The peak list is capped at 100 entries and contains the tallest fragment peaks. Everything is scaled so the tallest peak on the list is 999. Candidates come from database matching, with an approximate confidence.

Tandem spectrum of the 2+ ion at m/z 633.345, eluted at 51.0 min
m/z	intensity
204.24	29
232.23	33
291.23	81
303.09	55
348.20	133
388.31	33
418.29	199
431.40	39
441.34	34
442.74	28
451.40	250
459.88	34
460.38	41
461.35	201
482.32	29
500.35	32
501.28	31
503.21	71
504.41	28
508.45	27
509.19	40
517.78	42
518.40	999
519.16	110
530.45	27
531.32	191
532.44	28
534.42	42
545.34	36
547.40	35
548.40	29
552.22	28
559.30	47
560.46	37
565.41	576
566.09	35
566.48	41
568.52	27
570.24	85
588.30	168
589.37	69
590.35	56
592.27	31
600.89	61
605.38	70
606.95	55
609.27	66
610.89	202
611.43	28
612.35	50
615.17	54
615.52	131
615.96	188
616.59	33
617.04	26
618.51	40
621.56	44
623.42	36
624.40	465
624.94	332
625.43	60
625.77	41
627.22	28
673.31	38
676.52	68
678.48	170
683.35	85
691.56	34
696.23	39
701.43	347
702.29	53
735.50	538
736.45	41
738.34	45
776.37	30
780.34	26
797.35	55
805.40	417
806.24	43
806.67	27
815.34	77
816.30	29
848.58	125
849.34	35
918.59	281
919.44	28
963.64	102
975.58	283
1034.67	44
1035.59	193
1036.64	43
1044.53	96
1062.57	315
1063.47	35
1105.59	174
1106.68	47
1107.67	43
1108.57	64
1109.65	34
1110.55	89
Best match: C[Carbamidomethyl]AADLGLNK[TMTpro] (prob. 0.99)
Mods: carbamidomethylation on C1 and a TMTpro tag on K9
Chemical formula: C47[13C]7H93N13[15N]2O17S
Monoisotopic mass: 1264.6770 Da
Bond coverage: 8 of 8
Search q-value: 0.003
Source protein: Adenosine 5'-monophosphoramidase HINT1 (HINT1, P49773)
Location: 84-92
Annotation:
- 232.23: b2
- 303.09: b3
- 418.29: b4
- 451.40: y1
- 531.32: b5
- 532.44: b5 isotope
- 547.40: y2-H2O
- 565.41: y2
- 570.24: b6-H2O
- 588.30: b6
- 589.37: b6 isotope
- 624.40: p-H2O^2
- 678.48: y3
- 683.35: b7-H2O
- 701.43: b7
- 702.29: b7 isotope
- 735.50: y4
- 736.45: y4 isotope
- 797.35: b8-H2O
- 815.34: b8
- 816.30: b8 isotope
- 848.58: y5
- 963.64: y6
- 1034.67: y7
- 1105.59: y8
- 1106.68: y8 isotope

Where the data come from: The sample was obtained from Homo sapiens. OOPS (AGPC phase partition) interfaces and inputs solubilised in RapiGest, reduced, alkylated, trypsin digested, TMTpro labelled, high-pH reverse-phase fractionated; nano-LC C18 on Orbitrap Eclipse, DDA with TMT MS2/MS3. The sample: material: cultured cells; mixed conditions: mesothelioma patient-derived cell lines 7T, 8T, 13T and healthy primary control cells. The protein sample was treated with trypsin for digestion. The peptide ions were fragmented by CID. Fragments were measured at unit resolution, so match them within 0.5 m/z.